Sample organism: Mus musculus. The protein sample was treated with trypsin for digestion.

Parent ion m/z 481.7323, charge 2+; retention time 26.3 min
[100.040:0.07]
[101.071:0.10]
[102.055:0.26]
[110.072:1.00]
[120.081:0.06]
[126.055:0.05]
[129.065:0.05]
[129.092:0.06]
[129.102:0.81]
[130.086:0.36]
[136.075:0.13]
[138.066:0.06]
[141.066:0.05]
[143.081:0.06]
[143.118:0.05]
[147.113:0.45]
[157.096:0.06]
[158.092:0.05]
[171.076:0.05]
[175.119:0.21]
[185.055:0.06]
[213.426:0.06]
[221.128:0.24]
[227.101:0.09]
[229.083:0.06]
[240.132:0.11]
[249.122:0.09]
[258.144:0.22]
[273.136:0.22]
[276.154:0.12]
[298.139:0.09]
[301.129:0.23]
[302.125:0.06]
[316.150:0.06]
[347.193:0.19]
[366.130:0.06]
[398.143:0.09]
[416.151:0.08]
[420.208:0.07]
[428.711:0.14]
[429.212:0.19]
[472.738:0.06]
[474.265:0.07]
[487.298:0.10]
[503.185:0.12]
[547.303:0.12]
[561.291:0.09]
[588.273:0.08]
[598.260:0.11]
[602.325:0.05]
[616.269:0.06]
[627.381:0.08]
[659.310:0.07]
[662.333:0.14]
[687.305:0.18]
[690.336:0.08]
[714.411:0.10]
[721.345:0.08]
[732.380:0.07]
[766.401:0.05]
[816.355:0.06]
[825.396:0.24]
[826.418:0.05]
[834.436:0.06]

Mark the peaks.
102.055 [Imm-E]; 110.072 [Imm-H]; 129.102 [y1-H2O]; 130.086 [y1-NH3]; 136.075 [Imm-Y]; 147.113 [y1]; 258.144 [y2-H2O]; 273.136 [a2]; 276.154 [y2]; 298.139 [int. DSI-H2O]; 301.129 [b2]; 316.150 [int. DSI]; 347.193 [y3]; 366.130 [int. YDS]; 398.143 [b3-H2O]; 416.151 [b3]; 503.185 [b4]; 547.303 [y5]; 588.273 [a5]; 598.260 [b5-H2O]; 616.269 [b5]; 659.310 [a6]; 662.333 [y6]; 687.305 [b6]; 816.355 [b7]; 825.396 [y7]

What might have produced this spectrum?
HYDSIAEK - confident

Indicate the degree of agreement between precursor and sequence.
A theoretical m/z of 481.7325 puts the error at -0.5 ppm.

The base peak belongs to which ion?
m/z 110.072: Imm-H, the immonium ion of histidine.

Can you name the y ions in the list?
y1, y2, y3, y5, y6 and y7.

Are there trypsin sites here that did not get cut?
It has none.